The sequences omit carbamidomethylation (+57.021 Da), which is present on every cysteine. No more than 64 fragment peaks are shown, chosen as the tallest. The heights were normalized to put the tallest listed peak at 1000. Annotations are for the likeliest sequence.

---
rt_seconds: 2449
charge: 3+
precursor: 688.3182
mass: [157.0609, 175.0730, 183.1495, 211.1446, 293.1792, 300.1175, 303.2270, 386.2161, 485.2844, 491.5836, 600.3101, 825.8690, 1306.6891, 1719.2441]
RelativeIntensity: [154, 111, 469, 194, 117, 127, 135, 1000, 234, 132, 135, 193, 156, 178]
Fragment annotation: [(175.0730, "a2"), (183.1495, "int(PL-CO)"), (211.1446, "int(PL)"), (300.1175, "b3"), (386.2161, "y3"), (485.2844, "y4"), (600.3101, "y5"), (825.8690, "y15(2+)")]
Best candidate: SDPLPTHNEGAETNDVPNR, 90%
Mods: none | Molecular formula: C84H131N27O34 | Share of listed intensity explained: 74% | Bond coverage: 5 of 18 | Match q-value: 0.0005 | From protein: Uncharacterized protein (THAPSDRAFT_22443, B8C0E6) | Position in protein: 106-124 | Measured neutral mass: 2061.933 Da | Order not fixed by the main ion series: S1-P3, P5-N14, P17-R19

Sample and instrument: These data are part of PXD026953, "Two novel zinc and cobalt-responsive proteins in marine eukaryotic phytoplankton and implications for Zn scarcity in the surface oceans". Conditions of this sample: organism: Thalassiosira pseudonana; strain: CCMP1335; material: whole cells; treatment: cobalt added (no zinc); time: log phase; medium: EDTA-buffered trace metal seawater medium. Digestion enzyme: trypsin. The spectra were recorded on Q Exactive.